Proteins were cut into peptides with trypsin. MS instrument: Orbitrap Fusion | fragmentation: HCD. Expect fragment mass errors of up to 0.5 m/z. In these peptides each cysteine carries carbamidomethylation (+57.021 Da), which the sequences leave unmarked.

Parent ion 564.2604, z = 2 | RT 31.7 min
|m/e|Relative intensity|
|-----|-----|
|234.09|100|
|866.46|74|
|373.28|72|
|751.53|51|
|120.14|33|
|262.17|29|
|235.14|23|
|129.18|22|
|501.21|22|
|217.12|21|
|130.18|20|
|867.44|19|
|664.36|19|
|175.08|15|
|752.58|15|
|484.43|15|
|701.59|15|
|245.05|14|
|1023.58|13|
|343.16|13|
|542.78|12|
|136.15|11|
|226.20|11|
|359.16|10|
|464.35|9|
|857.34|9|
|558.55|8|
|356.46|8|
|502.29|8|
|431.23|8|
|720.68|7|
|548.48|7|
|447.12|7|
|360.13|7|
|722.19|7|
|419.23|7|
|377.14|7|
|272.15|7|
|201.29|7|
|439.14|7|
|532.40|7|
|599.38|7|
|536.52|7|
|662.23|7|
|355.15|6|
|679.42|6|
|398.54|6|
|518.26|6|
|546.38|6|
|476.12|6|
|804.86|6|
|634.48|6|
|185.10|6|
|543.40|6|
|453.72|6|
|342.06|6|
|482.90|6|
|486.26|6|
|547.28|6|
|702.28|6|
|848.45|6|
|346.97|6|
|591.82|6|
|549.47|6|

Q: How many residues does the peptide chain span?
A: A total of 9 residues.

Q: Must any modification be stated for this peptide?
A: The answer is no.

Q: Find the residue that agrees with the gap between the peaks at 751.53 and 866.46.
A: The gap amounts to 114.93; the matching residue is aspartate (D) at residue mass 115.03.

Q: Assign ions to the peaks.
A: 234.09 -> a2; 866.46 -> y7; 373.28 -> y3; 751.53 -> y6; 120.14 -> imm. F; 262.17 -> b2; 501.21 -> y4; 867.44 -> y7 M+1; 664.36 -> y5; 175.08 -> y1; 752.58 -> y6 M+1; 484.43 -> y4-NH3; 245.05 -> b2-NH3; 136.15 -> imm. Y; 359.16 -> b3-H2O; 464.35 -> b4; 502.29 -> y4 M+1; 447.12 -> b4-NH3; 377.14 -> b3; 599.38 -> a5; 848.45 -> y7-H2O

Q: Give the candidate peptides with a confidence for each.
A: NFDSYQPTR (almost certain)

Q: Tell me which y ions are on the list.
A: y1, y3, y4, y5, y6 and y7.